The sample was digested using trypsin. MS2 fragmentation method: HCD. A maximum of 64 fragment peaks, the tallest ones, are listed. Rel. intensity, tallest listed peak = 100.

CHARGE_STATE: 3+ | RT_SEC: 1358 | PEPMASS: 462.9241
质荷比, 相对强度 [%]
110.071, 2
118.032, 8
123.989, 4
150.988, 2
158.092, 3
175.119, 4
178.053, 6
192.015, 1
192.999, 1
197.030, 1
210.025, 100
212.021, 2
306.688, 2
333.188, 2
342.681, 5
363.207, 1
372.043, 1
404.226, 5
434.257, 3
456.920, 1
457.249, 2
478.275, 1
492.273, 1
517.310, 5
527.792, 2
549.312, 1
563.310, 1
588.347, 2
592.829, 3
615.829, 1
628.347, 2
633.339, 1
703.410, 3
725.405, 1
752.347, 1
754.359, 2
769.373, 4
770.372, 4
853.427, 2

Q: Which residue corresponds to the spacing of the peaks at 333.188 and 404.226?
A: The gap amounts to 71.038; the matching residue is alanine (A) at residue mass 71.037.

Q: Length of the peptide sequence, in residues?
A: Number of residues: 13.

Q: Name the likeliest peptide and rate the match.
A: {"NAARRDSVLAASR": "high"}

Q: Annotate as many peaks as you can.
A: [(158.092, "a2"), (175.119, "y1"), (333.188, "y3"), (342.681, "b6^2+"), (404.226, "y4"), (456.920, "precursor-H2O^3+"), (457.249, "precursor-NH3^3+"), (492.273, "b9^2+"), (517.310, "y5"), (527.792, "b10^2+"), (563.310, "b11^2+"), (592.829, "y11-NH3^2+"), (628.347, "y12-NH3^2+"), (703.410, "y7"), (754.359, "b7-NH3"), (853.427, "b8-NH3")]

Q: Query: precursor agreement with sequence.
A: That is an error of +1.2 ppm, since the calculated m/z is 462.9235.

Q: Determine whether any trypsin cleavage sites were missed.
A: 2 skipped, after R4 and R5.